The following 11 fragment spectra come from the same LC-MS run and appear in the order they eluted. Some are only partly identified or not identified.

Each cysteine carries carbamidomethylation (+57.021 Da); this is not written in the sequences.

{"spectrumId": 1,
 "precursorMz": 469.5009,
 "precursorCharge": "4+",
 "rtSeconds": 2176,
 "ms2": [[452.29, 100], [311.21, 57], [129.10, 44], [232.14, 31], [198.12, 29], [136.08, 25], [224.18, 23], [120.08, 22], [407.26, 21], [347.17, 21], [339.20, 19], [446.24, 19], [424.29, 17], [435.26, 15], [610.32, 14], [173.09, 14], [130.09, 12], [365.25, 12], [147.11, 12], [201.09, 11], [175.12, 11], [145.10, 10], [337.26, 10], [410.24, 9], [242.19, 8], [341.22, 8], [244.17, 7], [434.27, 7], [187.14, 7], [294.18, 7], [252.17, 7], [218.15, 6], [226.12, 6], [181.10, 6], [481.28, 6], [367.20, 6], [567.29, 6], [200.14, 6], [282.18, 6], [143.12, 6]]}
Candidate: AESVKIDKENTTIVN[Deamidated]GR (confidence 85%)
Bonds covered: 5 of 16
Neutral mass: 1873.974 Da
Order not shown by the fragments: A1-E2, S3-I13
Fragment matches:
175.12: y1 +R
232.14: y2 +G
347.17: y3 +N[Deamidated]
446.24: y4 +V
201.09: b2 +AE
173.09: a2

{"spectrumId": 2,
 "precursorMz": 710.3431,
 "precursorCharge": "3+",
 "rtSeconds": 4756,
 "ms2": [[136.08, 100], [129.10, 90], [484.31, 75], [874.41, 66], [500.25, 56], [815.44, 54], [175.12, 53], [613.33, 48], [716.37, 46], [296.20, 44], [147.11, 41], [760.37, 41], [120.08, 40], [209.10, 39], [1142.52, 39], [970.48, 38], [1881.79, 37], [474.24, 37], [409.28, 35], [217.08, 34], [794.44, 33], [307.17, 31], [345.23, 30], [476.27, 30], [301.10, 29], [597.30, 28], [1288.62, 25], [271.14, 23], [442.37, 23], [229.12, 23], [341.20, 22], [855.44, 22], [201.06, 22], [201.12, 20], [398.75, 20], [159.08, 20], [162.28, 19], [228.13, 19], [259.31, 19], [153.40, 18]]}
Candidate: DRVEPYNLGDN[Deamidated]EIHMAVR (confidence 90%)
Bonds covered: 11 of 17
Neutral mass: 2128.007 Da
Order not shown by the fragments: D1-E4, G9-D10, E12-I13, A16-V17
Fragment matches:
175.12: y1 +R
345.23: y3 +AV
476.27: y4 +M
613.33: y5 +H
307.17: y5 2+
855.44: y7 +EI
970.48: y8 +N[Deamidated]
1142.52: y10 +GD
500.25: b4
597.30: b5 +P
760.37: b6 +Y
874.41: b7 +N
136.08: immonium Y

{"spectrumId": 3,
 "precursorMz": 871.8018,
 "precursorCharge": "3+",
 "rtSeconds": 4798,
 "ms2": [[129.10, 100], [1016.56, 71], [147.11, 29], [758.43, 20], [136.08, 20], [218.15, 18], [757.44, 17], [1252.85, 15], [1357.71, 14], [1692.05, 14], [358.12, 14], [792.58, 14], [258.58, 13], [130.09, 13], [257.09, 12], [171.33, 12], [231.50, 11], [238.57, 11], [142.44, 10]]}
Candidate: KKEVVFDTDEYIKPGTTVETLAK picked at isotope +2 (confidence 60%)
Neutral mass: 2612.384 Da (M+2 peak)
Fragment matches:
147.11: y1 +K
218.15: y2 +A
1016.56: y10
129.10: b2 2+ +KK
130.09: y1-NH3
136.08: immonium Y

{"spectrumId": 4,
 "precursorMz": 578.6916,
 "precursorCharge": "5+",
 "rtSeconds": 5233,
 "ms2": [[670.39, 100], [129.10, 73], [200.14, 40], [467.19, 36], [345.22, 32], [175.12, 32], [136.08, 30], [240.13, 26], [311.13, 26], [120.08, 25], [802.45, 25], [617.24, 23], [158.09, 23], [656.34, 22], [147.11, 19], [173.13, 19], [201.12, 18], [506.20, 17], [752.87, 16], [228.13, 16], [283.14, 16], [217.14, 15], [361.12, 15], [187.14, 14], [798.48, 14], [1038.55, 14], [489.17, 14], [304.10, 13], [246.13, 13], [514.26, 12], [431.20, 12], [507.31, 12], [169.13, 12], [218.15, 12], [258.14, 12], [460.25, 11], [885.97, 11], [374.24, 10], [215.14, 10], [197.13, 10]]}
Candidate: MNDQQLGSLMGDIKDNDSKKPIDVAR picked at isotope +1 (confidence 90%)
Bonds covered: 10 of 25
Neutral mass: 2888.422 Da (M+1 peak)
Order not shown by the fragments: M1-D3, L6-M10, G11-D17, S18-K19, P21-I22, V24-A25
Fragment matches:
175.12: y1 +R
345.22: y3 +VA
460.25: y4 +D
670.39: y6 +PI
798.48: y7 +K
507.31: y9 2+ +SK
885.97: y16 2+
361.12: b3 +MND
489.17: b4 +Q
617.24: b5 +Q
158.09: y1-NH3
240.13: internal LGS-H2O
258.14: internal LGS
304.10: internal MGD

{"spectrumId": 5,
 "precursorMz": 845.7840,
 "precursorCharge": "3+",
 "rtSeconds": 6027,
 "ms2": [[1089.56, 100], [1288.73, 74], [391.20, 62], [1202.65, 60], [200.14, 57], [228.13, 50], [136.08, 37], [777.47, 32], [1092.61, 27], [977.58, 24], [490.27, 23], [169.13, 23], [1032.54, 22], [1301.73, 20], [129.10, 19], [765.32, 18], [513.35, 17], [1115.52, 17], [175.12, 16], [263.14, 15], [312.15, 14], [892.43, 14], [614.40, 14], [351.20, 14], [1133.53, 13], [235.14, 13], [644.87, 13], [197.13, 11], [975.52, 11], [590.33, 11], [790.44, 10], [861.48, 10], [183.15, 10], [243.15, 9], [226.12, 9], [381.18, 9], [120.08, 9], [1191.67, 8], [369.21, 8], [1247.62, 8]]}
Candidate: NKFEDMPIGTIPVDSIYTPIKR picked at isotope +1 (confidence 99%)
Bonds covered: 11 of 21
Neutral mass: 2534.330 Da (M+1 peak)
Order not shown by the fragments: N1-K2, F3-M6, P7-T10, S15-I16, P19-K21
Fragment matches:
175.12: y1 +R
513.35: y4 +PIK
614.40: y5 +T
777.47: y6 +Y
977.58: y8 +SI
1092.61: y9 +D
1191.67: y10 +V
1288.73: y11 +P
644.87: y11 2+
243.15: b2 +NK
765.32: b6
1133.53: b10
200.14: y3-NH3 2+
226.12: b2-NH3
1115.52: b10-H2O
169.13: internal PV-CO
197.13: internal PV
312.15: internal PVD
369.21: internal PIGT
120.08: immonium F
136.08: immonium Y

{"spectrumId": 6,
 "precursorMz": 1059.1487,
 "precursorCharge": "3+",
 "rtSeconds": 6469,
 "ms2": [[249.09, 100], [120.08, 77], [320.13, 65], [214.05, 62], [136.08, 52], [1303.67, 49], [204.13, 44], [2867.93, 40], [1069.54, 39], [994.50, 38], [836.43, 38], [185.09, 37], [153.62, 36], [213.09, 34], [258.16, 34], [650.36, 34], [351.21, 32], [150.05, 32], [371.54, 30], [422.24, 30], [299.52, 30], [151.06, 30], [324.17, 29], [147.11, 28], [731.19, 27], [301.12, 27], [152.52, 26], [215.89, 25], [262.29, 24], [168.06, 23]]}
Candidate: TM[Oxidation]APDSAGSQFFIMAN[Deamidated]NAPHLDGQYAAFGK picked at isotope +1 (confidence 40%); TM[Oxidation]APDSAGSQFFIMANN[Deamidated]APHLDGQYAAFGK picked at isotope +1 (confidence 30%); TM[Oxidation]APDSAGSQFFIMANNAPHLDGQYAAFGK picked at isotope +2 (confidence 10%); TM[Oxidation]APDSAGSQ[Deamidated]FFIMANNAPHLDGQYAAFGK picked at isotope +1 (confidence 10%)
Neutral mass: 3174.424 Da (M+1 peak)
Fragment matches for the leading candidate:
147.11: y1 +K
204.13: y2 +G
351.21: y3 +F
422.24: y4 +A
1069.54: y10
1303.67: y12 +PH
249.09: b2 +TM[Oxidation]
320.13: b3 +A
185.09: b2-CH4SO
213.09: internal PD
120.08: immonium F
136.08: immonium Y

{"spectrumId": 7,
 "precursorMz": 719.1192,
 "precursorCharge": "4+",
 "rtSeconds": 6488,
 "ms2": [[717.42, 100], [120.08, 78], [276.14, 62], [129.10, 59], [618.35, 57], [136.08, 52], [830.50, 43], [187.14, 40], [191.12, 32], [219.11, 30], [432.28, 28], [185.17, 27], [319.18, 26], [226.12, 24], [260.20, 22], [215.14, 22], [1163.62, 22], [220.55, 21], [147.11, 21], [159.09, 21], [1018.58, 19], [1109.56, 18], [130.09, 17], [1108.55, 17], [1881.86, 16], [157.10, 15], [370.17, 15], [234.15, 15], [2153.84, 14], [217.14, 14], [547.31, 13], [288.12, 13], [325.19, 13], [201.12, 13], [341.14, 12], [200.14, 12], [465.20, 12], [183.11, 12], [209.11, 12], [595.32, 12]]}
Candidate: AFGAPSGQAFGIM[Oxidation]HAAPAGVGMIVADTALK picked at isotope +1 (confidence 85%); AFGAPSGQAFGIMHAAPAGVGM[Oxidation]IVADTALK picked at isotope +1 (confidence 5%)
Bonds covered: 9 of 29
Neutral mass: 2872.448 Da (M+1 peak)
Order not shown by the fragments: A1-F2, A4-M22, T27-A28
Fragment matches for the leading candidate:
147.11: y1 +K
260.20: y2 +L
432.28: y4 +TA
547.31: y5 +D
618.35: y6 +A
717.42: y7 +V
830.50: y8 +I
219.11: b2 +AF
276.14: b3 +G
129.10: y1-H2O
130.09: y1-NH3
191.12: a2
157.10: internal GV
226.12: internal GAP
288.12: internal ADT
325.19: internal PAGV
370.17: internal PSGQ
120.08: immonium F

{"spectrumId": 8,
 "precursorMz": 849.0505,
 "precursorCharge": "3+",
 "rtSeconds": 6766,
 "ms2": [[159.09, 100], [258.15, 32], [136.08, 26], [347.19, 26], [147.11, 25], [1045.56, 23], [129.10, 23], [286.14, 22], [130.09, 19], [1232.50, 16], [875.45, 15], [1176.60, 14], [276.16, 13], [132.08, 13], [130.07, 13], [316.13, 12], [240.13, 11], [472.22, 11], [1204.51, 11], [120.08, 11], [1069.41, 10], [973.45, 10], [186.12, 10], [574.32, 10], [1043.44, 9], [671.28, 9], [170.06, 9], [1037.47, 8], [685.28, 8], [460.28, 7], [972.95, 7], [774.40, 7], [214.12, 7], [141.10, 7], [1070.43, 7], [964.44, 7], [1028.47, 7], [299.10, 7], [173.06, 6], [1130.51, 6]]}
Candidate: DGLWEAFNNYHMGITAENIAEK plus a sodium ion in place of a proton (+21.982 Da), site not determined (confidence 90%)
Neutral mass: 2544.130 Da
Fragment matches:
147.11: y1 +K
276.16: y2 +E
347.19: y3 +A
460.28: y4 +I
574.32: y5 +N
774.40: y7 +AE
875.45: y8 +T
1045.56: y10 +GI
1176.60: y11 +M
1037.47: y18 2+
1130.51: y19 2+ +W
173.06: b2 +DG
286.14: b3 +L
472.22: b4 +W
1232.50: b10
1043.44: b18 2+
129.10: y1-H2O
130.09: y1-NH3
1028.47: y18-H2O 2+
258.15: a3
1204.51: a10
120.08: immonium F
136.08: immonium Y
159.09: immonium W

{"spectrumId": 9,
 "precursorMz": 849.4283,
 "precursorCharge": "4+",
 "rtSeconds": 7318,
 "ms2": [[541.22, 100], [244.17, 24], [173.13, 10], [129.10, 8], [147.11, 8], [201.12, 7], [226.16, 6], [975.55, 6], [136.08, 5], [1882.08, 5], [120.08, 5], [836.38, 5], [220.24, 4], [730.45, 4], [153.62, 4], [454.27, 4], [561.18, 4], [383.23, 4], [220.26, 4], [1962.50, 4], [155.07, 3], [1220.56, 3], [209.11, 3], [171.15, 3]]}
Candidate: TVSLAASLISN[Deamidated]GDADTIVVGGSENM[Oxidation]SASPYLIPK (confidence 45%); TVSLAASLISNGDADTIVVGGSEN[Deamidated]M[Oxidation]SASPYLIPK (confidence 10%)
Neutral mass: 3393.684 Da
Fragment matches for the leading candidate:
147.11: y1 +K
244.17: y2 +P
730.45: y6
975.55: y9 +SAS
201.12: b2 +TV
129.10: y1-H2O
226.16: y2-H2O
383.23: b4-H2O
454.27: b5-H2O
173.13: a2
136.08: immonium Y

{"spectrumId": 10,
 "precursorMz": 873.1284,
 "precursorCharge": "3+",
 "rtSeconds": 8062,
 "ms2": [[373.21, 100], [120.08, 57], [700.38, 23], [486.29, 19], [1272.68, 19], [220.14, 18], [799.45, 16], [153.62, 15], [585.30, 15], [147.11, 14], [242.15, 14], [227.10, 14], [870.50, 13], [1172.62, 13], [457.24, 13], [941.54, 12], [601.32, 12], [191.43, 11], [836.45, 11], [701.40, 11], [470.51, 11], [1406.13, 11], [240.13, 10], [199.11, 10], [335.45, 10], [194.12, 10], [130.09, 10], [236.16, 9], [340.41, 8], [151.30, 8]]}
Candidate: not identified
Neutral mass: 2616.363 Da

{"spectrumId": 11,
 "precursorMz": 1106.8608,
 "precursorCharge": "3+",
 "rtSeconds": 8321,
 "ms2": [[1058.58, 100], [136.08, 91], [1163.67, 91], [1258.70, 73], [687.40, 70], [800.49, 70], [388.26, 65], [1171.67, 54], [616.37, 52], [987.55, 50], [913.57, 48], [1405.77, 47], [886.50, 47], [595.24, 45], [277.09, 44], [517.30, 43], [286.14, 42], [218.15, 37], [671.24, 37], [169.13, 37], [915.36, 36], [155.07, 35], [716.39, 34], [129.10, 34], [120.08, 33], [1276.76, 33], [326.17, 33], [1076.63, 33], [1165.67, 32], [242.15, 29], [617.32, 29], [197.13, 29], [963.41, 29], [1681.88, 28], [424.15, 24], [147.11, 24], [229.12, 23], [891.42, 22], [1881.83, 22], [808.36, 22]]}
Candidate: YGMMGMPFPVEYGGSGTDYLSYIIAVEGLAK picked at isotope +2 (confidence 90%)
Bonds covered: 13 of 30
Neutral mass: 3317.561 Da (M+2 peak)
Order not shown by the fragments: Y1-M6, P7-F8, P9-Y19, G28-L29
Fragment matches:
147.11: y1 +K
218.15: y2 +A
388.26: y4 +GL
517.30: y5 +E
616.37: y6 +V
687.40: y7 +A
800.49: y8 +I
913.57: y9 +I
1076.63: y10 +Y
1163.67: y11 +S
1276.76: y12 +L
671.24: b6
915.36: b8 +PF
129.10: y1-H2O
169.13: internal PV-CO
197.13: internal PV
229.12: internal VE
242.15: internal GLA
286.14: internal VEG
326.17: internal PVE
120.08: immonium F
136.08: immonium Y

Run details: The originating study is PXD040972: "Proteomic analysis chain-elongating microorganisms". Sample details: organism: Clostridium kluyveri-dominated enrichment culture; material: cell pellet; medium: mineral medium. Digestion was done with trypsin. Measured on Q Exactive (HCD).